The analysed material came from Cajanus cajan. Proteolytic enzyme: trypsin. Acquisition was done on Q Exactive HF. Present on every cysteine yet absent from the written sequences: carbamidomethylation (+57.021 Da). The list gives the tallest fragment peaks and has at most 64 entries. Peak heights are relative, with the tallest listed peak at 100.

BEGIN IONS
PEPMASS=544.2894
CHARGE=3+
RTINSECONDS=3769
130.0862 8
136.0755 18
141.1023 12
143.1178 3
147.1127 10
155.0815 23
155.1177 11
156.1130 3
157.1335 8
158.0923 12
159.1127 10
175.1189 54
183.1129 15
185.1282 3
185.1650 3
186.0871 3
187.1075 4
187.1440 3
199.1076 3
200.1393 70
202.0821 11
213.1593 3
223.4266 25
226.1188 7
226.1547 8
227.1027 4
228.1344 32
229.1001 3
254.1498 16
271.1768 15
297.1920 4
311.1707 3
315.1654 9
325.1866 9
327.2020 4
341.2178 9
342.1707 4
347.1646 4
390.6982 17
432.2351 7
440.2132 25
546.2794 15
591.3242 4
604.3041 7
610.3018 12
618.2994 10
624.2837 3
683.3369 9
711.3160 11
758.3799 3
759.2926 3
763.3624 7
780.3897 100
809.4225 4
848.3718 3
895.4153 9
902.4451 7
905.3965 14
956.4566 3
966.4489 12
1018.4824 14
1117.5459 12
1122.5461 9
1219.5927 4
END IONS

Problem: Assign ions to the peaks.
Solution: y1 at 175.12; y4 at 546.28; y5 at 683.34; y5^2 at 342.17; y6 at 780.39; y6^2 at 390.70; y7 at 895.42; y8 at 966.45; y10 at 1122.55; y11 at 1219.59; y11^2 at 610.30; b2 at 228.13; b3 at 341.22; y1-NH3 at 158.09; y6-NH3 at 763.36; a2 at 200.14; internal-PG at 155.08; internal-LA-CO at 157.13; internal-LA at 185.13; internal-GQ at 186.09; internal-APG at 226.12; internal-PGV at 254.15; internal-APGV at 325.19; internal-PGVAD at 440.21

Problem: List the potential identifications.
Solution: NILAPGVADPHGQWR 0.90

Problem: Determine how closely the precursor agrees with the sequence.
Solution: From the calculated m/z, 544.2865, an error of +5.4 ppm follows.